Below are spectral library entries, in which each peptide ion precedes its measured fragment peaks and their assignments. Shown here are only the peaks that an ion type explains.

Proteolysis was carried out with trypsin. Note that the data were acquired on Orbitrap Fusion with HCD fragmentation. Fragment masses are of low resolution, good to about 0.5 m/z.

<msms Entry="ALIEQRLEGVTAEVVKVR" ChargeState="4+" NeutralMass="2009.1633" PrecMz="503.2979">
<m_z>157.09 609.50 571.67 501.20 600.43 185.15 729.38 800.44 402.18 175.05 451.29 901.46 477.18 529.21 792.52 300.89 356.27 730.36 902.55 801.38 913.48 1057.46</m_z>
<intensity>999 940 624 455 451 423 420 312 298 271 257 241 207 187 185 166 149 139 134 112 63 25</intensity>
<ion>"a2 or y1-H2O" "y16^3" "y15^3" "y4" "y5" "b2" "y6" "y7" "y3" "y1" "y8^2" "y8" "b8^2" "y10^2" "y14^2" "y5^2" "b6^2" "y6 M+1" "y8 M+1" "y7 M+1" "y16^2" "y10"</ion>
</msms>
P(correct): 99%